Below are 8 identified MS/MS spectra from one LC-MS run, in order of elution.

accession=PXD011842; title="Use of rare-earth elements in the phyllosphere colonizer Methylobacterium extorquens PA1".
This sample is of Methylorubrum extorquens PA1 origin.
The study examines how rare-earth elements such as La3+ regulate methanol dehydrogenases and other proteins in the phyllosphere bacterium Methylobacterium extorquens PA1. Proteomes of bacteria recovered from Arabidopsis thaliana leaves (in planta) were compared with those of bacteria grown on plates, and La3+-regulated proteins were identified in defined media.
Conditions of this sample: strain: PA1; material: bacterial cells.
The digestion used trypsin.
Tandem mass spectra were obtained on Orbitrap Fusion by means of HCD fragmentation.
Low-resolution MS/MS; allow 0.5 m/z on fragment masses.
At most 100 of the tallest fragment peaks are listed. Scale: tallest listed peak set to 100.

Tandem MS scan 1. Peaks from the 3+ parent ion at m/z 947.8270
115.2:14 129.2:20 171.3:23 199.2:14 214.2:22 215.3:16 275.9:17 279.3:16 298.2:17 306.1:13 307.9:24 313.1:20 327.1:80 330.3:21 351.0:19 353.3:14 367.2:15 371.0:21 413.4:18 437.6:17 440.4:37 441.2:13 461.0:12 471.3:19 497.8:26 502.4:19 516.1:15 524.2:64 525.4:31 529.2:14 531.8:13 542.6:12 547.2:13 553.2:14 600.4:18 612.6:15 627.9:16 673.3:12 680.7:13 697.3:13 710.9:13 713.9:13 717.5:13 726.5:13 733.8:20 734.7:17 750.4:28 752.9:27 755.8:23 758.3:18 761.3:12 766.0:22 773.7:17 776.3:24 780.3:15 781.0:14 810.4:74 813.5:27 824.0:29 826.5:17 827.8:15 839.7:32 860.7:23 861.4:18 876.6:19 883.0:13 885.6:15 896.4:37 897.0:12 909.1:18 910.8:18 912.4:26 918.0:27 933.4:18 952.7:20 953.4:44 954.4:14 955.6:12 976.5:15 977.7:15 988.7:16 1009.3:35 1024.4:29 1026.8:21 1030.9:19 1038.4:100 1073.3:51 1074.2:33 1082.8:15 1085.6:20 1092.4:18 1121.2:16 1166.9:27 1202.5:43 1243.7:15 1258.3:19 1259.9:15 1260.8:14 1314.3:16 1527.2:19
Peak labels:
  524.2 y4
  542.6 y9++
  761.3 y14++
  810.4 y15++ +P
  952.7 y18++ +ALT
  1073.3 y21++ +AGI
  1258.3 y25++
  199.2 b2 +VV
  327.1 b3 +Q
  440.4 b4 +L
  1038.4 b22++
  697.3 b7 or y12++
  441.2 b4 isotope
Shortlist:
- VVQLAGEAGIALTPAGATHPYGKDPHDR (99%)

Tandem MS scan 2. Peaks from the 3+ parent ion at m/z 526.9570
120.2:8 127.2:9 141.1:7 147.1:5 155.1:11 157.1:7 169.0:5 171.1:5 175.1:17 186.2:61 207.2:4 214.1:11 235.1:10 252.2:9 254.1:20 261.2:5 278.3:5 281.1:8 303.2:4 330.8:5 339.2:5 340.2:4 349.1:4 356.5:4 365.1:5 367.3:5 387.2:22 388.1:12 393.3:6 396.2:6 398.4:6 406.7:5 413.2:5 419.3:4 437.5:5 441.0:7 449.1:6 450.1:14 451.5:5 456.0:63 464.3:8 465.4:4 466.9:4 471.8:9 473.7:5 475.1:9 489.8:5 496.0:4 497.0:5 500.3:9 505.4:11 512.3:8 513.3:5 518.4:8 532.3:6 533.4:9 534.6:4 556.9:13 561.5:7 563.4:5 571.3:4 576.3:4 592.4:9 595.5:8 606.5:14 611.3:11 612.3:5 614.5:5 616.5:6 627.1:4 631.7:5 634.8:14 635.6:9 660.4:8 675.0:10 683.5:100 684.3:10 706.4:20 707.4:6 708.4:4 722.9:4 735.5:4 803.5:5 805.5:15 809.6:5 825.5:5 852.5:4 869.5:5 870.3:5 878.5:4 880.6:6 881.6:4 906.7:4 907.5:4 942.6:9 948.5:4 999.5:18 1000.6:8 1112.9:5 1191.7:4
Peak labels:
  175.1 y1 +R
  393.3 y3 +FA
  464.3 y4 +A
  592.4 y5 +Q
  706.4 y6 +N
  805.5 y7 +V
  942.6 y8 +H
  471.8 y8++
  999.5 y9 +G
  500.3 y9++
  556.9 y10++ +L
  606.5 y11++ +V
  634.8 y12++ +G
  683.5 y13++ +P
  456.0 y13+++
  214.1 b2 +NV
  157.1 y1-H2O
  563.4 b6-NH3
  186.2 a2
  120.2 imm. F
  707.4 y6 isotope
  1000.6 y9 isotope
Shortlist:
- NVPGVLGHVNQAFAR (99%)

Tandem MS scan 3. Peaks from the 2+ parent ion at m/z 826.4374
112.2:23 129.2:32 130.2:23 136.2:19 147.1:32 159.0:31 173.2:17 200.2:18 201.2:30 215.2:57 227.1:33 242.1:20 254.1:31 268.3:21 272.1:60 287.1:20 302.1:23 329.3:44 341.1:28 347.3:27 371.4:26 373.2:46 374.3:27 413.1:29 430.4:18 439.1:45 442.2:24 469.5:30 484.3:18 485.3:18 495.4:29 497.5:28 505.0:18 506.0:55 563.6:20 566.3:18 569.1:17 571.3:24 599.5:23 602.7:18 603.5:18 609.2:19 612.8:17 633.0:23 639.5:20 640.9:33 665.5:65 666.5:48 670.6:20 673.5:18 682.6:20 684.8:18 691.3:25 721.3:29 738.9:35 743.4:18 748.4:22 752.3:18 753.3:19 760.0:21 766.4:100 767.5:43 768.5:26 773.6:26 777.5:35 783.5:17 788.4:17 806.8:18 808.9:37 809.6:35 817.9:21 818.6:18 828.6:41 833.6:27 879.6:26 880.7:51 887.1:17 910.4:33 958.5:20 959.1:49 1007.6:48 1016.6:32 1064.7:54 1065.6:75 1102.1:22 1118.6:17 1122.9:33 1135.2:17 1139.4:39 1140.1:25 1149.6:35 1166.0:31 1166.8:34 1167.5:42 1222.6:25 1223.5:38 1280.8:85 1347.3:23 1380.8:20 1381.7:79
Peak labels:
  147.1 y1 +K
  347.3 y3 +TV
  665.5 y6 +GNF
  766.4 y7 +T
  879.6 y8 +I
  1007.6 y9 +Q
  1064.7 y10 +G
  1222.6 y12 +GT
  1380.8 y14 +TG
  159.0 b2 +SA
  272.1 b3 +I
  373.2 b4 +T
  430.4 b5 +G
  773.6 b9
  129.2 y1-H2O
  748.4 y7-H2O
  254.1 b3-H2O
  767.5 y7 isotope
Shortlist:
- SAITGGTGQITGNFTVK (99%)

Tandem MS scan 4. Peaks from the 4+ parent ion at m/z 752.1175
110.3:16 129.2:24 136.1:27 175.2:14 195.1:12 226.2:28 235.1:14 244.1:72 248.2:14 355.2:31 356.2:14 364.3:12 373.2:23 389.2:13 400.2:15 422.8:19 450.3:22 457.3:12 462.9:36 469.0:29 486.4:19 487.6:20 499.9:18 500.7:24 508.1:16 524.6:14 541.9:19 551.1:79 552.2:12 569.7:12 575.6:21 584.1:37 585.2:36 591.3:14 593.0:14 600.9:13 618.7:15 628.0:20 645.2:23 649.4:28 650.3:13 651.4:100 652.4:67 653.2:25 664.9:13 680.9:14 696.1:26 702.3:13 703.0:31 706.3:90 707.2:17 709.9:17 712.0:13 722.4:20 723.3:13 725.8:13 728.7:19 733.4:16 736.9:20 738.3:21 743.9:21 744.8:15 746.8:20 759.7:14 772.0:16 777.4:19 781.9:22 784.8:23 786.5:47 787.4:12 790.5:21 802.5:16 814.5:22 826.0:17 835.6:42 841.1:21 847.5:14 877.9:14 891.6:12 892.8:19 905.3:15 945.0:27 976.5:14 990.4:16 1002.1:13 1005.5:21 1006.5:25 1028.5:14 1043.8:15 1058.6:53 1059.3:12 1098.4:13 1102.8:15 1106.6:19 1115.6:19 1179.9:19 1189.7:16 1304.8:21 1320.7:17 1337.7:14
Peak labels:
  244.1 y2 +PK
  373.2 y3 +E
  486.4 y4 +I
  649.4 y5 +Y
  777.4 y6 +Q
  1005.5 y8 +DI
  1337.7 y11 +MSN
  195.1 b2 +HG
  651.4 b6
  814.5 b7 +Y
  584.1 b10++ +RPV
  703.0 b12++ +HT
  1058.6 b18++
  706.3 b18+++
  129.2 y1-H2O
  226.2 y2-H2O
  355.2 y3-H2O
  786.5 b20+++ or a7
  136.1 imm. Y
  650.3 y5 isotope
Shortlist:
- HGVEIDYRPVHTYTMSNDIQYIEPK (99%)

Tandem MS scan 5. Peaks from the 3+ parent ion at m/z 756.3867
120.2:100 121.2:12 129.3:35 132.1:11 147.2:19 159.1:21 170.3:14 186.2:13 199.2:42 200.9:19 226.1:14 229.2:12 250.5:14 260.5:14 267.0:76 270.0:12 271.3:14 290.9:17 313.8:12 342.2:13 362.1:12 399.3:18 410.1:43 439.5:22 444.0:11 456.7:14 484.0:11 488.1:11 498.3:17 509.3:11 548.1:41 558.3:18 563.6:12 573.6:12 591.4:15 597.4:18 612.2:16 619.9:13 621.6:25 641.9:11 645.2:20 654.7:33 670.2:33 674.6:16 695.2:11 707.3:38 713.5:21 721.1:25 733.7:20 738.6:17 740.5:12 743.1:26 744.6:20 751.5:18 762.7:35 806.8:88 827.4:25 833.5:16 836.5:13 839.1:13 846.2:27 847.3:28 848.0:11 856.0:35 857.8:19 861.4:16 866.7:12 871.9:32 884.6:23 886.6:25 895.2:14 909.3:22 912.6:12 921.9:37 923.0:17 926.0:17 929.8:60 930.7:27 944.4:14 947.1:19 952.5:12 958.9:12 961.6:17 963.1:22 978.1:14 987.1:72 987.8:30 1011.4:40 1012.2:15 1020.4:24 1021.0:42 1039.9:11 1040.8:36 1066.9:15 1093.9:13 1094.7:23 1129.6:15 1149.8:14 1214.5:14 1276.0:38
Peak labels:
  147.2 y1 +K
  199.2 y3++ +HL
  498.3 y4 +T
  597.4 y5 +V
  806.8 y14++
  856.0 y15++ +V
  929.8 y16++ +F
  987.1 y17++ +D
  410.1 b3 +FFD
  645.2 b11++
  670.2 b17+++
  961.6 y8-NH3
  267.0 a2
  707.3 y12++ or y18+++
  120.2 imm. F
Shortlist:
- FFDFVAQHPEAIHMVTHLK (99%)

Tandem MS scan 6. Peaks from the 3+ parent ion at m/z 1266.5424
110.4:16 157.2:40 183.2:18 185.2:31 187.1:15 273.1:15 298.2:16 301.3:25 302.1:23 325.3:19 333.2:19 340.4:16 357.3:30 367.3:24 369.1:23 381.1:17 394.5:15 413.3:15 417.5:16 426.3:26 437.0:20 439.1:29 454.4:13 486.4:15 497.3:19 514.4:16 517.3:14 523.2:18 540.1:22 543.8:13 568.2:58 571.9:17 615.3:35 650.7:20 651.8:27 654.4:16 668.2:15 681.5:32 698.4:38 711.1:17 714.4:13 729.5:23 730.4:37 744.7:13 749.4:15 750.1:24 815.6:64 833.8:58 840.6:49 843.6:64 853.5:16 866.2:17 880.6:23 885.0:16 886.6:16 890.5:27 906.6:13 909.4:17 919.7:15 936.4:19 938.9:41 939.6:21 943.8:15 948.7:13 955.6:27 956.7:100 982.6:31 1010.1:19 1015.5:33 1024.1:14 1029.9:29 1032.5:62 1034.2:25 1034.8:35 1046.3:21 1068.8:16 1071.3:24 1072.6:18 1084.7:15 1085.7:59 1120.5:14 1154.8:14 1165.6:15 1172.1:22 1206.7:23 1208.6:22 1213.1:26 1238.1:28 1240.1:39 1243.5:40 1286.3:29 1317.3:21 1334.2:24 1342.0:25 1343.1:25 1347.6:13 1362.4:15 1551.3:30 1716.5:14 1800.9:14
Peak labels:
  853.5 y7
  982.6 y8 +E
  749.4 y13++
  919.7 y17++
  185.2 b2 +AL
  298.2 b3 +L
  698.4 b7
  615.3 b12++
  367.3 b4-H2O
  157.2 a2
Shortlist:
- ALLSANQPDGFDC(+57.02)PGC(+57.02)AWGDPAHGSSFEFC(+57.02)ENGVK (90%)

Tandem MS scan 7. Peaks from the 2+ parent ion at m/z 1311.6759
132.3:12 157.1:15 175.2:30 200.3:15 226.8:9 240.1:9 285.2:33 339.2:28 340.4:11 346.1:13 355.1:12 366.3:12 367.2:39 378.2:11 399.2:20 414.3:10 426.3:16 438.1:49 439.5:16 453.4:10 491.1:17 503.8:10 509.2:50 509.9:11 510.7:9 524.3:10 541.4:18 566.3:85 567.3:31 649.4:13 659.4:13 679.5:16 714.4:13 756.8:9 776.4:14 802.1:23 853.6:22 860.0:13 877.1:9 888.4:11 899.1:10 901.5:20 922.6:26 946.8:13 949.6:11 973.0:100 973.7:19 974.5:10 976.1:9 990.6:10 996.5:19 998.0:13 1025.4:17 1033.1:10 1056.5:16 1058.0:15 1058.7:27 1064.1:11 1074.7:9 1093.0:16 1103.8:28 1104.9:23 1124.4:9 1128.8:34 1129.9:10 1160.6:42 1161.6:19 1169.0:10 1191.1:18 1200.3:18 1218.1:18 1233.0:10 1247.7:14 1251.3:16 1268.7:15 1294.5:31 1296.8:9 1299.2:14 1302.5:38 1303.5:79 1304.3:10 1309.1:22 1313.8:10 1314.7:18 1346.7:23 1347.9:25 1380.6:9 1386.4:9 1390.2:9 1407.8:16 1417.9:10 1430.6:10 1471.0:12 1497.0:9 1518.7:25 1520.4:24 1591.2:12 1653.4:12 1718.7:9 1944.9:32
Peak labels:
  175.2 y1 +R
  649.4 y6
  1160.6 y11
  1346.7 y12 +W
  1518.7 y14 +TA
  973.0 y18++
  1093.0 y21++ +AGI
  1128.8 y22++ +A
  367.2 b4
  438.1 b5 +A
  509.2 b6 +A
  566.3 b7 +G
  679.5 b8 +I
  776.4 b9 +P
  157.1 y1-H2O
  888.4 b10-NH3
  339.2 a4
  1302.5 parent-H2O++
  1303.5 parent-NH3++
  567.3 b7 isotope
  1161.6 y11 isotope
Shortlist:
- (-17.03)-QAAIAAGIPEKATAWGLNQVC(+57.02)GSGLR (99%)

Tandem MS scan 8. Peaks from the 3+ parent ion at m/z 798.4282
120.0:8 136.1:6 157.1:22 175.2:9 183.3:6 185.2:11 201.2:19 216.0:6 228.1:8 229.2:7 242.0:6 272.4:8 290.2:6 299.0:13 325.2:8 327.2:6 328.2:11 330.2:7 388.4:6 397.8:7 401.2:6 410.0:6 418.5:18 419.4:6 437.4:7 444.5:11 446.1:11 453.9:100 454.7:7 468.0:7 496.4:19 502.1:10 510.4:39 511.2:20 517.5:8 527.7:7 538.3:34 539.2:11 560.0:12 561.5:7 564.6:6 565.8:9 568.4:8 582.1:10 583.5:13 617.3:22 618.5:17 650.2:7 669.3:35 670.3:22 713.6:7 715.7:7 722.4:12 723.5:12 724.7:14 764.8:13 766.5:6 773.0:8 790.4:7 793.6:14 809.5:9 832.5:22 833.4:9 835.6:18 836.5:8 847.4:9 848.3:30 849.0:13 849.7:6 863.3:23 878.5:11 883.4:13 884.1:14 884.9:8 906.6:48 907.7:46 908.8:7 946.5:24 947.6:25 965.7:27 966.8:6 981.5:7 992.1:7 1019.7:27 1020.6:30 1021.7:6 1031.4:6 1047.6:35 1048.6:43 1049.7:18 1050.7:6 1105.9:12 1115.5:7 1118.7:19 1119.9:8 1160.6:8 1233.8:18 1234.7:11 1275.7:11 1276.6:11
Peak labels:
  175.2 y1 +R
  290.2 y2 +D
  437.4 y3 +F
  538.3 y4 +T
  669.3 y5 +M
  832.5 y6 +Y
  946.5 y7 +N
  1047.6 y8 +T
  1160.6 y9 +I
  1275.7 y10 +D
  185.2 b2 +AI
  835.6 b8
  418.5 b8++
  906.6 b9 +A
  453.9 b9++
  1019.7 b10 +L
  510.4 b10++
  1118.7 b11 +V
  560.0 b11++
  1233.8 b12 +D
  617.3 b12++
  724.7 b14++ +IT
  863.3 b16++ +NY
  157.1 y1-H2O or a2
  120.0 imm. F
  136.1 imm. Y
  539.2 y4 isotope
  833.4 y6 isotope
  836.5 b8 isotope
  1119.9 b11 isotope
  1234.7 b12 isotope
Shortlist:
- AIGLRPINALVDITNYMTFDR (99%)